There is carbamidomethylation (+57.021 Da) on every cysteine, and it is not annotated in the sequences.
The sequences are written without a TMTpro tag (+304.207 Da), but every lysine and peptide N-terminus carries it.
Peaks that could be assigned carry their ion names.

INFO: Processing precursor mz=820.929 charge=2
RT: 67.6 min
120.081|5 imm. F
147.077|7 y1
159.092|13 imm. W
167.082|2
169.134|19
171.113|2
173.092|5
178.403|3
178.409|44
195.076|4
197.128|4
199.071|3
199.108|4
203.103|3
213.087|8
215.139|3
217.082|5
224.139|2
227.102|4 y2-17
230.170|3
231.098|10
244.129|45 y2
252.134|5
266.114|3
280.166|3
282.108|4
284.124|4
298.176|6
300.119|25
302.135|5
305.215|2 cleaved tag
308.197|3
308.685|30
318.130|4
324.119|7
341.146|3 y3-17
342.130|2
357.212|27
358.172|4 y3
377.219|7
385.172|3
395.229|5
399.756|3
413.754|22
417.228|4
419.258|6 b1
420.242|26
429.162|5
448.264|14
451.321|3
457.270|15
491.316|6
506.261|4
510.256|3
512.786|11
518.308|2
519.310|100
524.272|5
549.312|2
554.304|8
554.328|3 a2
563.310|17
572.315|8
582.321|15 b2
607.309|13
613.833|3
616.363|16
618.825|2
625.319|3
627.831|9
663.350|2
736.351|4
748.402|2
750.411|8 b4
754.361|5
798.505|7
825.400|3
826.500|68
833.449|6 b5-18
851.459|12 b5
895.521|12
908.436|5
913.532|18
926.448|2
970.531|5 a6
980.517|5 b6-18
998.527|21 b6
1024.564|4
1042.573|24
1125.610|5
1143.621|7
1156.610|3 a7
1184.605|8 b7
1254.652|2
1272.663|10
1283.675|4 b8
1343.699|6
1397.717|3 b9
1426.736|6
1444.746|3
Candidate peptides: {"NYPATFWVNPQ": "fairly confident"}
PTMs: only the fixed ones
Calculated monoisotopic mass: 1639.8319 Da
Bonds covered: 9 of 10
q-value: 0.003
Species: Homo sapiens
Measured neutral mass: 1639.843 Da
Termini: one end was not made by the enzyme
Residues whose order the peaks leave open: P3-A4

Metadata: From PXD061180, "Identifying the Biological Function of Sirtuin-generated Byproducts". The sample comes from Homo sapiens. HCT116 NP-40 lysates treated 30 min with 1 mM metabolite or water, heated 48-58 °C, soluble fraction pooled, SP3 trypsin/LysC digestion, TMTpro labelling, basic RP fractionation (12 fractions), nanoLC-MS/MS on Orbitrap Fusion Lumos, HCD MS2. Sample conditions: strain: HCT116; material: cell lysate; extract: soluble fraction after 48-58 °C heat gradient; multiplexed treatments: water control, O-acetyl-ADP-ribose, ADP-ribose, nicotinamide, NAD, AMP (1 mM each). The proteins had been digested by trypsin. Fragment spectra were generated by HCD and measured on Orbitrap Fusion Lumos.